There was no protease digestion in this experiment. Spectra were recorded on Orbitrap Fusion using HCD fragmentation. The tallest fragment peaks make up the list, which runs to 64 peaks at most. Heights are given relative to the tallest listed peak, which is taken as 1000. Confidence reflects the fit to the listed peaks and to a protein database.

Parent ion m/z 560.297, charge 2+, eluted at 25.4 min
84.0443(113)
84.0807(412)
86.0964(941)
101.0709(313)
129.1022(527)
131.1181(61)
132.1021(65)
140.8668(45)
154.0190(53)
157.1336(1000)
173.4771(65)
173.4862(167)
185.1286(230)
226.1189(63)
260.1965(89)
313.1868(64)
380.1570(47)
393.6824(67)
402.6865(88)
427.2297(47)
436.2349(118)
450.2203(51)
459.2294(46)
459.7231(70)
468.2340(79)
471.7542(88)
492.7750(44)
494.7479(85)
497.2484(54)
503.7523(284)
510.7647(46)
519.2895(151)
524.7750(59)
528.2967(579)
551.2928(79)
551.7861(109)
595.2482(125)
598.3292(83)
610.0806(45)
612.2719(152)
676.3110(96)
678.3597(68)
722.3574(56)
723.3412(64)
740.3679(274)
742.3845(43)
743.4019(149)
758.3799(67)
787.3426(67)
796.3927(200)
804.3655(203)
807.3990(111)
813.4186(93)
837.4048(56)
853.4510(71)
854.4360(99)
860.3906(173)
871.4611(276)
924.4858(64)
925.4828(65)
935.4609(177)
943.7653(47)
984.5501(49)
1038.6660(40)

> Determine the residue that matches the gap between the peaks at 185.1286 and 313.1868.
The observed gap, 128.0582, agrees with the residue mass of glutamine (Q), 128.0586.

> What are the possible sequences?
ALQERM(ox)DKL
Probability: 99%

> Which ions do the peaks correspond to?
84.0443 = imm. E-18; 84.0807 = imm. K-17; 86.0964 = imm. L/I; 101.0709 = imm. Q; 132.1021 = y1; 157.1336 = a2; 185.1286 = b2; 260.1965 = y2; 313.1868 = b3; 436.2349 = y7-64^2; 459.2294 = y7-18^2; 459.7231 = y7-17^2; 468.2340 = y7^2; 492.7750 = y8-64^2; 494.7479 = b8^2; 524.7750 = y8^2; 528.2967 = precursor-64^2; 551.2928 = precursor-18^2; 551.7861 = precursor-17^2; 598.3292 = b5; 678.3597 = y5; 743.4019 = y6-64; 796.3927 = b7-64; 807.3990 = y6; 860.3906 = b7; 871.4611 = y7-64; 924.4858 = b8-64; 925.4828 = b8-64 isotope; 935.4609 = y7; 984.5501 = y8-64

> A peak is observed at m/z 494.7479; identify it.
The ion at m/z 494.7479 is b8^2, corresponding to the first 8 residues (ALQERMDK), charge 2+.

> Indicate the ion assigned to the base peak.
That's a2 at m/z 157.1336, in other words the first 2 residues (AL), charge 1+, minus CO.

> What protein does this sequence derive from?
FIGNL1-interacting regulator of recombination and mitosis (FIRRM, Q9NSG2), residues 837 to 845.